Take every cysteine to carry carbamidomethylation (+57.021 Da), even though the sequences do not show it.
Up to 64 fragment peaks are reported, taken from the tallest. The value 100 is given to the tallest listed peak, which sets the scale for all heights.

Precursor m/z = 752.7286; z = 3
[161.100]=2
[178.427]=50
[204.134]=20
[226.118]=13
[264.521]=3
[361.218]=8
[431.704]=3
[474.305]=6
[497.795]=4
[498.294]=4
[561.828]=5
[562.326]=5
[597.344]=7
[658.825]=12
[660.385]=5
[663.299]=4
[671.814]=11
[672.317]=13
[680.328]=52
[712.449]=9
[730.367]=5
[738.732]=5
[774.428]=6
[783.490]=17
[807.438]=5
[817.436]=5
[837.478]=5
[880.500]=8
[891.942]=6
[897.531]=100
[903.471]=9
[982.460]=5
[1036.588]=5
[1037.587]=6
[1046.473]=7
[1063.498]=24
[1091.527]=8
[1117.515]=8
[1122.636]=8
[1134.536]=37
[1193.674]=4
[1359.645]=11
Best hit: FVRLPVANPQACENWLR(cit)GK
Probability: 90%
Calculated mass: 2255.1633 Da | Explained intensity: 77% | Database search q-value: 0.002 | Protein match: Complement C1r subcomponent (C1R, P00736) | Protein positions: 609-627 | Taxon: Homo sapiens
Peak annotations:
204.134 y_2
226.118 internal-PQ
361.218 y_3
474.305 y_4
497.795 b_9^2
498.294 b_9^2 iso1
561.828 b_10^2
562.326 b_10^2 iso1
597.344 b_11^2
660.385 y_5
671.814 y_11-NH3^2
672.317 y_11-NH3^2 iso1
680.328 y_11^2
712.449 b_6
774.428 y_6
783.490 b_7
880.500 b_8-NH3
891.942 b_15^2
897.531 b_8
903.471 y_7
1046.473 y_8-NH3
1063.498 y_8
1117.515 y_9-NH3
1122.636 b_10
1134.536 y_9
1193.674 b_11
1359.645 y_11

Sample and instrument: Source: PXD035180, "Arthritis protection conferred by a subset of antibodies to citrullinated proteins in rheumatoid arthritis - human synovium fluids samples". The specimen is from Homo sapiens. The sample: material: synovial fluid, immunoprecipitated; clinical group: rheumatoid arthritis. Digested with trypsin. Instrument = Orbitrap Fusion Lumos; fragmentation = HCD.